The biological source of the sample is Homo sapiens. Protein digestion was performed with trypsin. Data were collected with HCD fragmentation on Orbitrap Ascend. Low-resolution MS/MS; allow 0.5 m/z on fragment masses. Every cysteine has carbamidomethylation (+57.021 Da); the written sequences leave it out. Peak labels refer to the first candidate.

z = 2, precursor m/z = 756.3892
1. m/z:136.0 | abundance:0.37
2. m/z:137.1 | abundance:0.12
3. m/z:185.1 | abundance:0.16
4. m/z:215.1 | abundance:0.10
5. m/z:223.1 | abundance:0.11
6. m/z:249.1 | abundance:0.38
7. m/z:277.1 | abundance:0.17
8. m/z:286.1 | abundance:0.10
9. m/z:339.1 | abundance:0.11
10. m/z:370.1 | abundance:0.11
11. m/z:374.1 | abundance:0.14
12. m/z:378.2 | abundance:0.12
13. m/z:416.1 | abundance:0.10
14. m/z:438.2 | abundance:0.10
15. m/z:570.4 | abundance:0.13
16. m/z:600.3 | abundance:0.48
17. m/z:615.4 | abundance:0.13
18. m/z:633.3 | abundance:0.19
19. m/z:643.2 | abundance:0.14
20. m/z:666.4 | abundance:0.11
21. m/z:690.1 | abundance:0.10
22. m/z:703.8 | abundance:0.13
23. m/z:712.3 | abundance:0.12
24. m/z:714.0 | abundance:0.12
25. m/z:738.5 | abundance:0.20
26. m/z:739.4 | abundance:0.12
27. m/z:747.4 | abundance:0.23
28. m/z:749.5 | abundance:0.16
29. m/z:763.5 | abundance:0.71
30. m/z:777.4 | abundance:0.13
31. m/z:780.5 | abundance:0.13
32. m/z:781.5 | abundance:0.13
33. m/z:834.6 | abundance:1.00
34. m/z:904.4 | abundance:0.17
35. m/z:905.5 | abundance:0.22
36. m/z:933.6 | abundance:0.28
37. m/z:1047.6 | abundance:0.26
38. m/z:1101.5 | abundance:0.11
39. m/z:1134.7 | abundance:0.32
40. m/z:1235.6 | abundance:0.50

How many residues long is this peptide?
Residues: 14.

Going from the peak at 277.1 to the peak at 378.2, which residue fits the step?
The gap equals 101.1 and corresponds to threonine (T), which has a residue mass of 101.0.

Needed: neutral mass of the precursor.
1510.764 Da, i.e. (m/z − 1.00728) × 2.

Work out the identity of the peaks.
185.1 is y1 +R(+10.01) | 600.3 is y6 | 763.5 is y7 +Y | 834.6 is y8 +A | 933.6 is y9 +V | 1047.6 is y10 +N | 1134.7 is y11 +S | 1235.6 is y12 +T | 277.1 is b2 +YL | 378.2 is b3 +T | 749.5 is b7 | 249.1 is a2 | 747.4 is precursor-H2O++

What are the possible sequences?
1. YLTSNVAYGSTGIR(+10.01): 99%